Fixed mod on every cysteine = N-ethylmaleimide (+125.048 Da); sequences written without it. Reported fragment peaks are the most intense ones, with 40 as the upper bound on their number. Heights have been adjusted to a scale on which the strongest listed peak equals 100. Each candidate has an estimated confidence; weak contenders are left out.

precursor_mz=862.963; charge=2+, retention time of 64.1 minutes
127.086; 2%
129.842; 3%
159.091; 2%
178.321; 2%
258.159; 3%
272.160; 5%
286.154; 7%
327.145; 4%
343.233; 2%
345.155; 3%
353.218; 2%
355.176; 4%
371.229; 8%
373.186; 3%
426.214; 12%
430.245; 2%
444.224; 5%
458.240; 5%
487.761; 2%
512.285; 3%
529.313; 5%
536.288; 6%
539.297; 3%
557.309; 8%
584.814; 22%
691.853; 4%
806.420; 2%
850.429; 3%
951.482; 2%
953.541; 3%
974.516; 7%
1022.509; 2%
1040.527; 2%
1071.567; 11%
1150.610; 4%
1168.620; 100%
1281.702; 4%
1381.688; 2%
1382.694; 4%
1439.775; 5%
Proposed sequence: VWSALPPPASETGLTAK
Conf.: high
Modified residues: none
Elemental formula: C79H125N19O24
Calculated monoisotopic mass: 1723.9145 Da
Stretches of unproven order: V1-W2, P8-A9, S10-K17
Labelled peaks:
  159.091 Imm-W
  258.159 a2
  272.160 int. SAL
  286.154 b2
  327.145 int. WSA-H2O
  345.155 int. WSA
  355.176 b3-H2O
  373.186 b3
  426.214 b4-H2O
  444.224 b4
  458.240 int. WSAL
  487.761 y10(2+)
  529.313 a5
  536.288 y11(2+)
  539.297 b5-H2O
  557.309 b5
  584.814 y12(2+)
  806.420 y8
  974.516 y10
  1071.567 y11
  1150.610 y12-H2O
  1168.620 y12
  1281.702 y13
  1439.775 y15

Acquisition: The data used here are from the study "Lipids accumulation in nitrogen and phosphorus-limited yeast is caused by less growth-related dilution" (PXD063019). Organisms in this study: Yarrowia lipolytica and Rhodotorula toruloides. Sample conditions: strain: IFO0880; material: cells; method: label-free data-dependent acquisition, Orbitrap Fusion Lumos. The proteins were cleaved with trypsin. Fragmentation type: HCD.